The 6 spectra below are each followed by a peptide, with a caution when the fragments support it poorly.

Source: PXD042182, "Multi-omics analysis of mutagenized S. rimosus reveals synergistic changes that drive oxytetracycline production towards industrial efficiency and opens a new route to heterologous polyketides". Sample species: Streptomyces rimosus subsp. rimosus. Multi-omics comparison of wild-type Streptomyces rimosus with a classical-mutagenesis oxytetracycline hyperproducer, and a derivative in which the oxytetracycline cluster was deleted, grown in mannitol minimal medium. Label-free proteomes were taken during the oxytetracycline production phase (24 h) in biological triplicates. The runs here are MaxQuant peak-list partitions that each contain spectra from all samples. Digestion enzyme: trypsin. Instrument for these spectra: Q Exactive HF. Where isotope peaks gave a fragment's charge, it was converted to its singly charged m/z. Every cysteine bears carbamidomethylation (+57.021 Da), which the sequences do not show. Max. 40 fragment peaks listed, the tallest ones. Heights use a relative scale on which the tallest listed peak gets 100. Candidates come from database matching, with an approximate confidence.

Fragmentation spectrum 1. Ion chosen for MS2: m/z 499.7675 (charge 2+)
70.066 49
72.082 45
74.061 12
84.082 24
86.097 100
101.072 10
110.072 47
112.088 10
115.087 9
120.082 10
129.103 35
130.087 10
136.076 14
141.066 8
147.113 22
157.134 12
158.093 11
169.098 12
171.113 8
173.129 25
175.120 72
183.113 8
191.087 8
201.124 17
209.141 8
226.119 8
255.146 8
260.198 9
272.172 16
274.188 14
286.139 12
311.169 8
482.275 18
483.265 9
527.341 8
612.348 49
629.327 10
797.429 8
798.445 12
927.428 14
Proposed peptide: DGLTPAPATR [strong]
PTMs: none
Backbone bonds with an ion: 3 of 9
Peak assignments:
70.066 49 imm P
72.082 45 unknown
74.061 12 imm T
84.082 24 unknown
86.097 100 imm L/I
101.072 10 unknown
110.072 47 unknown
112.088 10 imm R-NH3
115.087 9 unknown
120.082 10 unknown
129.103 35 unknown
130.087 10 unknown
136.076 14 unknown
141.066 8 unknown
147.113 22 unknown
157.134 12 unknown
158.093 11 y1-NH3
169.098 12 unknown
171.113 8 unknown
173.129 25 unknown
175.120 72 y1
183.113 8 unknown
191.087 8 unknown
201.124 17 unknown
209.141 8 unknown
226.119 8 unknown
255.146 8 unknown
260.198 9 unknown
272.172 16 unknown
274.188 14 unknown
286.139 12 b3
311.169 8 unknown
482.275 18 unknown
483.265 9 unknown
527.341 8 unknown
612.348 49 y6
629.327 10 unknown
797.429 8 unknown
798.445 12 unknown
927.428 14 unknown

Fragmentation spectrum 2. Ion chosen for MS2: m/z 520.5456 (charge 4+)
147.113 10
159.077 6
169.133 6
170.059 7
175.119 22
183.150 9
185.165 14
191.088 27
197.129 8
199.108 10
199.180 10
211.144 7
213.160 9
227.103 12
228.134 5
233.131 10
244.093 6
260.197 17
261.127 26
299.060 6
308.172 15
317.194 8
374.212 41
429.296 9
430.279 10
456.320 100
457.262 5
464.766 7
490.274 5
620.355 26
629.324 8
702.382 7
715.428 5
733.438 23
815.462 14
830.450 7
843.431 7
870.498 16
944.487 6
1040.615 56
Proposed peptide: LVIVHEAPVFLGTGSEIAAR [weak]
Peak assignments:
147.113 10 unknown
159.077 6 unknown
169.133 6 unknown
170.059 7 unknown
175.119 22 y1
183.150 9 unknown
185.165 14 a2
191.088 27 unknown
197.129 8 unknown
199.108 10 unknown
199.180 10 unknown
211.144 7 unknown
213.160 9 b2
227.103 12 unknown
228.134 5 unknown
233.131 10 unknown
244.093 6 unknown
260.197 17 unknown
261.127 26 unknown
299.060 6 unknown
308.172 15 unknown
317.194 8 y3
374.212 41 unknown
429.296 9 unknown
430.279 10 y4
456.320 100 unknown
457.262 5 unknown
464.766 7 unknown
490.274 5 unknown
620.355 26 unknown
629.324 8 y6-NH3
702.382 7 unknown
715.428 5 unknown
733.438 23 unknown
815.462 14 unknown
830.450 7 unknown
843.431 7 y9-H2O
870.498 16 unknown
944.487 6 unknown
1040.615 56 unknown

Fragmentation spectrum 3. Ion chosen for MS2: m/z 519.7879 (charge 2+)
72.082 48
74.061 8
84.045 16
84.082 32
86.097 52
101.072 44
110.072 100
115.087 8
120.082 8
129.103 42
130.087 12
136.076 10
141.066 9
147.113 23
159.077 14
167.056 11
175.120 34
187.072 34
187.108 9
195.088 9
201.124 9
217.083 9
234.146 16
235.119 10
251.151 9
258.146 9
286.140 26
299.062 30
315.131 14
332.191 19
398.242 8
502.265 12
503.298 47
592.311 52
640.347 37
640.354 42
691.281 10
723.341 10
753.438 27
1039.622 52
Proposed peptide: GEVLHGIASR [very strong]
PTMs: none
Backbone bonds with an ion: 5 of 9
Peak assignments:
72.082 48 imm V
74.061 8 unknown
84.045 16 imm E-H2O
84.082 32 unknown
86.097 52 imm L/I
101.072 44 unknown
110.072 100 imm H
115.087 8 unknown
120.082 8 unknown
129.103 42 unknown
130.087 12 unknown
136.076 10 unknown
141.066 9 unknown
147.113 23 unknown
159.077 14 a2
167.056 11 unknown
175.120 34 y1
187.072 34 b2
187.108 9 unknown
195.088 9 internal HG
201.124 9 unknown
217.083 9 unknown
234.146 16 unknown
235.119 10 unknown
251.151 9 internal LH
258.146 9 a3
286.140 26 b3
299.062 30 unknown
315.131 14 unknown
332.191 19 unknown
398.242 8 unknown
502.265 12 unknown
503.298 47 y5
592.311 52 unknown
640.347 37 unknown
640.354 42 y6
691.281 10 unknown
723.341 10 unknown
753.438 27 y7
1039.622 52 unknown

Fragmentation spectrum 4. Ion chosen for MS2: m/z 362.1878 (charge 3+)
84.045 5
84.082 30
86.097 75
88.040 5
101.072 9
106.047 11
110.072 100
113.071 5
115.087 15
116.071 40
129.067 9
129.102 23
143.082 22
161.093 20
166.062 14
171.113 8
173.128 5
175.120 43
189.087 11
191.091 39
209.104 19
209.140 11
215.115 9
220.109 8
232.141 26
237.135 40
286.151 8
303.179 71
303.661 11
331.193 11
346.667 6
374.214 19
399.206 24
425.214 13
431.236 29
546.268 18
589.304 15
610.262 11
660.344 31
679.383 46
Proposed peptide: STVHAGTGAAGR [very strong]
PTMs: none
Backbone bonds with an ion: 9 of 11
Peak assignments:
84.045 5 unknown
84.082 30 unknown
86.097 75 unknown
88.040 5 unknown
101.072 9 internal AG-CO
106.047 11 unknown
110.072 100 imm H
113.071 5 unknown
115.087 15 internal AA-CO
116.071 40 unknown
129.067 9 internal AG
129.102 23 unknown
143.082 22 internal AA
161.093 20 a2
166.062 14 unknown
171.113 8 unknown
173.128 5 unknown
175.120 43 y1
189.087 11 b2
191.091 39 unknown
209.104 19 internal HA
209.140 11 internal VH-CO
215.115 9 y2-NH3
220.109 8 unknown
232.141 26 y2
237.135 40 internal VH
286.151 8 y3-NH3
303.179 71 y3
303.661 11 unknown
331.193 11 unknown
346.667 6 unknown
374.214 19 y4
399.206 24 y9++
425.214 13 b4
431.236 29 y5
546.268 18 unknown
589.304 15 y7
610.262 11 unknown
660.344 31 y8
679.383 46 unknown

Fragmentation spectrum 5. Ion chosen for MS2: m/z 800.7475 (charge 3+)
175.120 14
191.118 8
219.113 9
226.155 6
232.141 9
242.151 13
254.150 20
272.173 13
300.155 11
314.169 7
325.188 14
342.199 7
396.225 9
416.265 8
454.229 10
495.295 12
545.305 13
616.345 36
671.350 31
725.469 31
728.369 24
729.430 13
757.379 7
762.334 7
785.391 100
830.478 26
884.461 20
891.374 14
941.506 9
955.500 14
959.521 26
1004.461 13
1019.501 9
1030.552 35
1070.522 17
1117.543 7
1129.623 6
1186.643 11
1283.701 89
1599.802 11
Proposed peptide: AFEADEVELIPGVAETLAELAGR [very strong]
PTMs: none
Backbone bonds with an ion: 16 of 22
Peak assignments:
175.120 14 y1
191.118 8 a2
219.113 9 b2
226.155 6 unknown
232.141 9 y2
242.151 13 internal LAG
254.150 20 internal PGV
272.173 13 unknown
300.155 11 internal VAE
314.169 7 unknown
325.188 14 internal PGVA
342.199 7 unknown
396.225 9 unknown
416.265 8 y4
454.229 10 internal PGVAE
495.295 12 unknown
545.305 13 y5
616.345 36 y6
671.350 31 unknown
725.469 31 unknown
728.369 24 unknown
729.430 13 y7
757.379 7 unknown
762.334 7 b7
785.391 100 unknown
830.478 26 y8
884.461 20 unknown
891.374 14 b8
941.506 9 y9-H2O
955.500 14 unknown
959.521 26 y9
1004.461 13 b9
1019.501 9 unknown
1030.552 35 y10
1070.522 17 unknown
1117.543 7 b10
1129.623 6 y11
1186.643 11 y12
1283.701 89 y13
1599.802 11 unknown

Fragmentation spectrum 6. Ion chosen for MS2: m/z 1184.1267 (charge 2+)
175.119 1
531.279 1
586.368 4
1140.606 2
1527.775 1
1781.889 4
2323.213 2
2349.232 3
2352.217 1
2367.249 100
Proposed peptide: GLGLVATVECARPEAAADLVAGAR [weak]
Peak assignments:
175.119 1 y1
531.279 1 unknown
586.368 4 y6
1140.606 2 y12
1527.775 1 y15
1781.889 4 b18
2323.213 2 unknown
2349.232 3 unknown
2352.217 1 unknown
2367.249 100 precursor